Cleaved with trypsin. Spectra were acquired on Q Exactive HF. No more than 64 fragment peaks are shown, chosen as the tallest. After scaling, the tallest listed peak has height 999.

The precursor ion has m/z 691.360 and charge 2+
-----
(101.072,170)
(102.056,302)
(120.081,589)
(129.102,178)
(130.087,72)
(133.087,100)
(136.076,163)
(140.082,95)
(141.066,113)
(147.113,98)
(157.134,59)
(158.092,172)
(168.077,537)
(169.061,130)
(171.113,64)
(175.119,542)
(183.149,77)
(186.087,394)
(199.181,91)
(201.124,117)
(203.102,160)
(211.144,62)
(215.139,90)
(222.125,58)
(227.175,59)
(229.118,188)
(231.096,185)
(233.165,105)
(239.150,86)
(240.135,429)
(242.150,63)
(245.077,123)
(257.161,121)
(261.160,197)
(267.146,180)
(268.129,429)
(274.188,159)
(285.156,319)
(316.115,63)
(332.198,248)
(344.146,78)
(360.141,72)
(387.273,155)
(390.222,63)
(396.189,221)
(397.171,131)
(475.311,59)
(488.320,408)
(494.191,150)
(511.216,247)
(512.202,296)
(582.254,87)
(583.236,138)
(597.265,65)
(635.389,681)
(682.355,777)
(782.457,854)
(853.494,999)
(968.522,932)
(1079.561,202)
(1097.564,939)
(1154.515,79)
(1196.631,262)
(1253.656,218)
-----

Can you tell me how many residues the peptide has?
It has 12 residues.

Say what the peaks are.
a1 101.072, imm E 102.056, imm F 120.081, a2 158.092, b2-18 168.077, b2-17 169.061, y1 175.119, b2 186.087, internal VE-28 201.124, internal TL 215.139, internal VE 229.118, internal ED 245.077, a3 257.161, b3-18 267.146, b3-17 268.129, y2 274.188, b3 285.156, internal EDA 316.115, internal VED 344.146, y3 387.273, b4-18 396.189, b4-17 397.171, y4 488.320, b5-18 511.216, b5-17 512.202, b6-18 582.254, b6-17 583.236, y5 635.389, prec-18(2+) 682.355, y6 782.457, y7 853.494, y8 968.522, y9-18 1079.561, y9 1097.564, y10 1196.631, y11 1253.656

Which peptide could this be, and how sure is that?
  QGVEDAFFTLVR: 99%

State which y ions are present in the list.
y1, y2, y3, y4, y5, y6, y7, y8, y9, y10 and y11.

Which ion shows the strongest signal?
Peak m/z 853.494 -> y7: the last 7 residues (AFFTLVR), charge 1+.

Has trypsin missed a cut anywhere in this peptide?
Count: 0.